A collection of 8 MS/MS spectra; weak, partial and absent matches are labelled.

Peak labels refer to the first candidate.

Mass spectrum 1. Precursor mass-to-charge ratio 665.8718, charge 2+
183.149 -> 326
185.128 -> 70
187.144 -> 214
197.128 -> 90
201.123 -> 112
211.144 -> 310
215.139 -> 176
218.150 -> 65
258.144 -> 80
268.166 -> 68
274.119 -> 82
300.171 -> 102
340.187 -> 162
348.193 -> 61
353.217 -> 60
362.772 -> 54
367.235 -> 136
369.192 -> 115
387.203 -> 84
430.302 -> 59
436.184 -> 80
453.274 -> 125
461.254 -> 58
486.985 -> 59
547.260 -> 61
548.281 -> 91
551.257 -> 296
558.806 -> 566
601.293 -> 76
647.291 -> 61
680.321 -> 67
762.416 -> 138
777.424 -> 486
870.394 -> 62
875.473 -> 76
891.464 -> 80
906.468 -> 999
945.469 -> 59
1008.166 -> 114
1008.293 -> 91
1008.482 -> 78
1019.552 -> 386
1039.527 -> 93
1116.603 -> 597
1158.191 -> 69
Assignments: 906.468 y7; 1116.603 y9; 558.806 y9^2; 777.424 y6; 1019.552 y8; 183.149 internal-PL-CO; 211.144 internal-PL; 551.257 y4; 187.144 a2; 215.139 b2; 340.187 internal-PLE; 453.274 internal-PLEL; 197.128 b2-H2O
Proposed peptide: LTPLELLNFDR (0.99)
Protein: ARF guanine-nucleotide exchange factor 2 (GEA2, P39993)
Location: 797-807
Organism: Saccharomyces cerevisiae
Precursor neutral mass: 1329.729 Da

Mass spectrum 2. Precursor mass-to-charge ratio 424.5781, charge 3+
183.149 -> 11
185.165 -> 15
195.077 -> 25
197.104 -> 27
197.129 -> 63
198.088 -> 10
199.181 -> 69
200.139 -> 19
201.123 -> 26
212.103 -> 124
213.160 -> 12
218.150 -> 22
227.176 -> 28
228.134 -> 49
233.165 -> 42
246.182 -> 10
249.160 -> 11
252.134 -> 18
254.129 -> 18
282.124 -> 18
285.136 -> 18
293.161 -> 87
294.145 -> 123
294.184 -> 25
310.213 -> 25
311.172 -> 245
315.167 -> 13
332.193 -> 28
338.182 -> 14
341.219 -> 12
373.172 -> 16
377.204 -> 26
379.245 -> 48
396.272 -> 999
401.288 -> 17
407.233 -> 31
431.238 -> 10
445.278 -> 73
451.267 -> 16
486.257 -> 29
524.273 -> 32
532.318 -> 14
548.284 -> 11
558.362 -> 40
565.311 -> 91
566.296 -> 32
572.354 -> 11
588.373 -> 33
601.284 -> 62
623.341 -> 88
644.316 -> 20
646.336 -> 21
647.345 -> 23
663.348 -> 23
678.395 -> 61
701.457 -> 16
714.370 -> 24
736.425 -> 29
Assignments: 445.278 y4; 601.284 b5; 558.362 y5; 486.257 b4; 332.193 y3; 201.123 a2; 714.370 b6; 218.150 y2; 200.139 y2-H2O; 315.167 y3-NH3
Proposed peptide: DLKEDIILNAK (0.90)
Protein: 60S ribosome subunit biogenesis protein NOP8 (NOP8, Q08287)
Location: 96-106
Organism: Saccharomyces cerevisiae
Precursor neutral mass: 1270.712 Da

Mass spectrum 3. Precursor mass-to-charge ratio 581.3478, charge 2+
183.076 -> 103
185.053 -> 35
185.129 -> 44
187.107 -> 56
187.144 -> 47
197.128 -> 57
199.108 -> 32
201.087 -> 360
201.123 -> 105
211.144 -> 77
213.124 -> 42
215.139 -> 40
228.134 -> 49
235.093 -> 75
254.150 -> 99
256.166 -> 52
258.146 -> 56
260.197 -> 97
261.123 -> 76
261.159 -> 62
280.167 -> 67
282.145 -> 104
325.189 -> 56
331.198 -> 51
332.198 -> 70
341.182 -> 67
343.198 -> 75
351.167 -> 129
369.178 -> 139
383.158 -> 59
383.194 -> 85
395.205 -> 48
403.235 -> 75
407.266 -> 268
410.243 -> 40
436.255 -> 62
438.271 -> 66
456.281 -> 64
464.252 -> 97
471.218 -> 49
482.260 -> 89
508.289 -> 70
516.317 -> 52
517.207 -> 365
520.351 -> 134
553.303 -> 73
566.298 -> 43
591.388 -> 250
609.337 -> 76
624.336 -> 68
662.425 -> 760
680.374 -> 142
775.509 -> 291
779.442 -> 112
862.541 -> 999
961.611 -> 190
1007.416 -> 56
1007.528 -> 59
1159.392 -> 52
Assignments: 862.541 y8; 662.425 y6; 201.087 b2; 775.509 y7; 407.266 y3; 591.388 y5; 961.611 y9; 369.178 b4-H2O; 520.351 y4; 201.123 internal-SL; 282.145 b3-H2O; 183.076 b2-H2O; 260.197 y2; 482.260 b5-H2O; 343.198 internal-SLAA; 403.235 internal-AALF; 553.303 b6-H2O; 332.198 internal-ALF; 624.336 b7-H2O; 261.159 internal-LF; 258.146 internal-AVS; 187.107 internal-VS; 256.166 internal-LAA; 185.129 internal-LA
Proposed peptide: EAVSLAALFLK (0.99)
Protein: Protein SST2 (SST2, P11972)
Location: 317-327
Organism: Saccharomyces cerevisiae
Precursor neutral mass: 1160.681 Da

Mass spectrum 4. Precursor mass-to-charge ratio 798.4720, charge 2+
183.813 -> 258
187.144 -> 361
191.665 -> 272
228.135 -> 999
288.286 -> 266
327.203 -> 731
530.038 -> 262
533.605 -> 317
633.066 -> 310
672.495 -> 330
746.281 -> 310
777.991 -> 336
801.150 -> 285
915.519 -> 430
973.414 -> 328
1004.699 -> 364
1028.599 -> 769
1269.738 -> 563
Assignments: 228.135 b2; 1028.599 y9; 327.203 b3; 1269.738 y11; 915.519 y8
Proposed peptide: LNVLQLENLLDALK (0.90)
Protein: ARF3-interacting protein 1 (AFI1, Q99222)
Location: 536-549
Organism: Saccharomyces cerevisiae
Precursor neutral mass: 1594.929 Da

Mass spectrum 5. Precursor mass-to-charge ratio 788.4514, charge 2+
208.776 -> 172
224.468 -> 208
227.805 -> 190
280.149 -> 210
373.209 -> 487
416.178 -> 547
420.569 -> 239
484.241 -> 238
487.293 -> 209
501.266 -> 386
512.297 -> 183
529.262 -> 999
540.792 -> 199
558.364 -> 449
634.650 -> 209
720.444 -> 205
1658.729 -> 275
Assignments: 373.209 b4; 501.266 b5; 484.241 b5-NH3
Proposed peptide: VVSSQVSSISEVKVK (0.60)
Precursor neutral mass: 1574.888 Da

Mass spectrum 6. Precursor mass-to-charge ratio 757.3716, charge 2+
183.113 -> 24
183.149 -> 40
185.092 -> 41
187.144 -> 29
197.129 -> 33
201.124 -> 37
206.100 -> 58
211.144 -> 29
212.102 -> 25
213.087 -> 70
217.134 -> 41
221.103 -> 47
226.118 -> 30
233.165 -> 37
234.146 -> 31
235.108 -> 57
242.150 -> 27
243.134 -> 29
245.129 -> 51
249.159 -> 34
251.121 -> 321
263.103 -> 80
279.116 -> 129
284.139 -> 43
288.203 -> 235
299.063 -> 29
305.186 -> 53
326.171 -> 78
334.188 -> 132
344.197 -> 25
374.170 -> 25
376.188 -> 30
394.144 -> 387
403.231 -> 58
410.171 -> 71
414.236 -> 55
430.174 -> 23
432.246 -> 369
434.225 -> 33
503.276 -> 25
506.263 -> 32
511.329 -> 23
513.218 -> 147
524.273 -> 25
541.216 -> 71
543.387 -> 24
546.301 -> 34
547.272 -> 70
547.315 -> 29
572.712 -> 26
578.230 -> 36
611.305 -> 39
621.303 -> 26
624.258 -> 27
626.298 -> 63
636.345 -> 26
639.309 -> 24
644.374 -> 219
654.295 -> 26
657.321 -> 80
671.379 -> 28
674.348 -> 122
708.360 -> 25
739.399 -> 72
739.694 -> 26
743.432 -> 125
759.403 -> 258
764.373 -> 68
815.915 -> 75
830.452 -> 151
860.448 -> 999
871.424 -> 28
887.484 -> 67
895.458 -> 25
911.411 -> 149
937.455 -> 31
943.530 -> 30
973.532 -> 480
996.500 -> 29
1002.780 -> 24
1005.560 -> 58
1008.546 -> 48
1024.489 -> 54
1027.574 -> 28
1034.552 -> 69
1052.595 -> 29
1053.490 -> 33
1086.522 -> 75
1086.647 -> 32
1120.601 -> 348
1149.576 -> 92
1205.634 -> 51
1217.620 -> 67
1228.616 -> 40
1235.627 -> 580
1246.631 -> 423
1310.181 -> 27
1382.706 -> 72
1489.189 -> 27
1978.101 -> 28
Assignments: 860.448 y7; 1235.627 y10; 973.532 y8; 394.144 b3; 1120.601 y9; 251.121 a2; 759.403 y6; 288.203 y2; 644.374 y5; 513.218 a4; 279.116 b2; 263.103 internal-FD; 1382.706 y11; 410.171 internal-FDF; 541.216 b4; 1217.620 y10-H2O; 626.298 a5; 403.231 y3; 235.108 internal-FD-CO; 376.188 internal-DFI; 242.150 internal-QI; 654.295 b5
Proposed peptide: MFDFITDQIDLR (0.99)
Protein: E3 ubiquitin-protein ligase listerin (RKR1, Q04781)
Location: 1303-1314
Organism: Saccharomyces cerevisiae
Precursor neutral mass: 1512.729 Da

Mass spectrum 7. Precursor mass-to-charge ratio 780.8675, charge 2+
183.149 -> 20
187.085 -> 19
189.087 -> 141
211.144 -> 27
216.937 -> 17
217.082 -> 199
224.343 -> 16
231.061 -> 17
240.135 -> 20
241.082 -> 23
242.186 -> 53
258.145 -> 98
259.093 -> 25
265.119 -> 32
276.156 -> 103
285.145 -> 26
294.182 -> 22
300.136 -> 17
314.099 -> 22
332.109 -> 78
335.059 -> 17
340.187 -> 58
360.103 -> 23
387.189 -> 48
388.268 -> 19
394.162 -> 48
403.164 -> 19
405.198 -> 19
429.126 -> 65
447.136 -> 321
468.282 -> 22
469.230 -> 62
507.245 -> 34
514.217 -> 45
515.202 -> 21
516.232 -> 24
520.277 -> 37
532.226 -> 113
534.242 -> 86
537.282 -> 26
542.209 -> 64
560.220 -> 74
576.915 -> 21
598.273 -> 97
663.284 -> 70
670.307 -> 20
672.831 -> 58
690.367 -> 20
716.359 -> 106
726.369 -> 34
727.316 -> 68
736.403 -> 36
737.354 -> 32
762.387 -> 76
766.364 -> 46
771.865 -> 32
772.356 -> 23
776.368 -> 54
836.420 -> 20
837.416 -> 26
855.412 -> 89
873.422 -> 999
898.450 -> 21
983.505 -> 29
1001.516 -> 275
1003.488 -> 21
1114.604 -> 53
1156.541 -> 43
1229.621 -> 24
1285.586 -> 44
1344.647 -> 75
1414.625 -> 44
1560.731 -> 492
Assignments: 873.422 y7; 1560.731 p; 447.136 b4; 1001.516 y8; 217.082 b2; 189.087 a2; 532.226 a5; 276.156 y2; 258.145 y2-H2O; 598.273 internal-PLEEE; 855.412 y7-H2O; 534.242 y4; 332.109 b3; 1344.647 y11; 560.220 b5; 663.284 y5; 727.316 internal-PLEEEE; 429.126 b4-H2O; 542.209 b5-H2O; 469.230 internal-PLEE; 672.831 y11^2; 340.187 internal-PLE; 776.368 y6; 242.186 internal-LK; 1114.604 y9; 387.189 y3-H2O; 1285.586 b11; 1414.625 b12; 1156.541 b10; 771.865 p-H2O^2; 737.354 y12^2; 983.505 y8-H2O; 211.144 internal-PL; 259.093 internal-EE; 516.232 y4-H2O; 1229.621 y10; 360.103 internal-EDD; 772.356 p-NH3^2; 241.082 internal-EE-H2O; 468.282 internal-KPLE; 314.099 b3-H2O; 898.450 b8; 670.307 b6-H2O; 183.149 internal-PL-CO; 405.198 y3; 231.061 internal-DD
Proposed peptide: SEDDLKPLEEEEK (0.99)
Protein: Phosphatidylinositol transfer protein PDR16 (PDR16, P53860)
Location: 70-82
Organism: Saccharomyces cerevisiae
Precursor neutral mass: 1559.720 Da

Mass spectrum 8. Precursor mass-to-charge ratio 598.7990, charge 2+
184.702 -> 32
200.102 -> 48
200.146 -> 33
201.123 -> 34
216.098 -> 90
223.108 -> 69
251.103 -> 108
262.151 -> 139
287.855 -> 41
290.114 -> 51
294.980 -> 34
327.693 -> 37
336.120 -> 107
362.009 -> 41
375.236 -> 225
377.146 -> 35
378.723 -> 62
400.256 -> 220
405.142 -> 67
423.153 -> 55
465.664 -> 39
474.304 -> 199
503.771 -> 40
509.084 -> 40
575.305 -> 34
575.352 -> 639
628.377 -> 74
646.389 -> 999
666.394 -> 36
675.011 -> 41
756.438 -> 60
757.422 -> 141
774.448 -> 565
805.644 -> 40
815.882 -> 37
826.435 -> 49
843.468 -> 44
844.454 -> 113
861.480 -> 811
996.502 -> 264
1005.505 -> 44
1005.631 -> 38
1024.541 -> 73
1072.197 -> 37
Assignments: 646.389 y6; 861.480 y8; 575.352 y5; 774.448 y7; 375.236 y3; 474.304 y4; 757.422 y7-NH3; 262.151 y2; 844.454 y8-NH3; 251.103 internal-YS; 336.120 b3; 216.098 internal-SQ; 628.377 y6-H2O; 1024.541 y9; 223.108 internal-YS-CO; 405.142 b4-H2O; 378.723 y7-H2O^2; 756.438 y7-H2O; 423.153 b4; 200.102 internal-QA; 843.468 y8-H2O; 503.771 y9-H2O^2; 201.123 internal-TV
Proposed peptide: GDYSQATVLSR (0.99)
Protein: 26S proteasome regulatory subunit RPN5 (RPN5, Q12250)
Location: 191-201
Organism: Saccharomyces cerevisiae
Precursor neutral mass: 1195.583 Da

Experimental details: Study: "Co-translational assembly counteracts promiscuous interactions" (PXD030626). The sample is from Saccharomyces cerevisiae. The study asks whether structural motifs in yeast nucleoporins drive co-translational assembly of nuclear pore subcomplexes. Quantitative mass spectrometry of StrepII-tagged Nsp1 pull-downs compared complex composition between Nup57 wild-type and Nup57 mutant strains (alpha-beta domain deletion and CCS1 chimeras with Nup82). The proteins had been digested by trypsin. MS instrument: Orbitrap Fusion Lumos. Fragments with a clear isotope pattern were recalculated as singly charged ions.